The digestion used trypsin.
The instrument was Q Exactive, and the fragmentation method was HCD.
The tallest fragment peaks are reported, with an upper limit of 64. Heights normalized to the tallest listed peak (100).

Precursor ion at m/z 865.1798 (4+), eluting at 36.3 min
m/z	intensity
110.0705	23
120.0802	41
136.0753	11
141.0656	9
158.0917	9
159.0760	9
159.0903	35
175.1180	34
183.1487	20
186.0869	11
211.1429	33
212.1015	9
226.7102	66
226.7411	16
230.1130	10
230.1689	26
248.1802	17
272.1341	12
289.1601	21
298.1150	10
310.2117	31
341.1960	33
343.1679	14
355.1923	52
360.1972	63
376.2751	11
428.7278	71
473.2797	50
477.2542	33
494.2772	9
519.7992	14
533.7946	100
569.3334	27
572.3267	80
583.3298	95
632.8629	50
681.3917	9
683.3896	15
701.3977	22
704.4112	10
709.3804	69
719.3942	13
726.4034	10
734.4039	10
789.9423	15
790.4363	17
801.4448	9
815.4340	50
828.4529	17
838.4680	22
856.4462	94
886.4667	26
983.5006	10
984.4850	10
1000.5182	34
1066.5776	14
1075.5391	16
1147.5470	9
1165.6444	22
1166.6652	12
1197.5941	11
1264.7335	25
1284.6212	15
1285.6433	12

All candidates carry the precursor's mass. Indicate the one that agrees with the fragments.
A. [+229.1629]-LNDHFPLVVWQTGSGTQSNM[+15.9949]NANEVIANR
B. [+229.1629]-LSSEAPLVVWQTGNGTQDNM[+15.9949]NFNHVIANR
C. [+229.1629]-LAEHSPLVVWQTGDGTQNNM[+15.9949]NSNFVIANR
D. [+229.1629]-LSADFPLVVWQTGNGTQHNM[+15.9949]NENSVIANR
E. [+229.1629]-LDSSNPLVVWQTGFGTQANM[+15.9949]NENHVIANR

Choice A ([+229.1629]-LNDHFPLVVWQTGSGTQSNM[+15.9949]NANEVIANR).

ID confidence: very high
Peak assignments:
* 175.1180 = y1+
* 289.1601 = y2+
* 360.1972 = y3+
* 473.2797 = y4+
* 701.3977 = y6+
* 815.4340 = y7+
* 886.4667 = y8+
* 1000.5182 = y9+
* 1147.5470 = y10+
* 572.3267 = b3+
* 709.3804 = b4+
* 355.1923 = b4++
* 856.4462 = b5+
* 428.7278 = b5++
* 477.2542 = b6++
* 1066.5776 = b7+
* 533.7946 = b7++
* 1165.6444 = b8+
* 583.3298 = b8++
* 632.8629 = b9++
* 158.0917 = y1-NH3+
* 272.1341 = y2-NH3+
* 343.1679 = y3-NH3+
* 1197.5941 = y11-CH4SO+
* 1284.6212 = y12-CH4SO+
* 681.3917 = a4+
* 828.4529 = a5+
* 141.0656 = int TG-H2O
* 159.0760 = int TG
* 183.1487 = int PL-CO
* 186.0869 = int NA
* 211.1429 = int PL
* 212.1015 = int QT-H2O
* 230.1130 = int QT
* 310.2117 = int PLV
* 110.0705 = H immonium
* 120.0802 = F immonium
* 159.0903 = W immonium
* 230.1689 = intact tag
* 1166.6652 = b8+ iso1
* 1285.6433 = y12-CH4SO+ iso1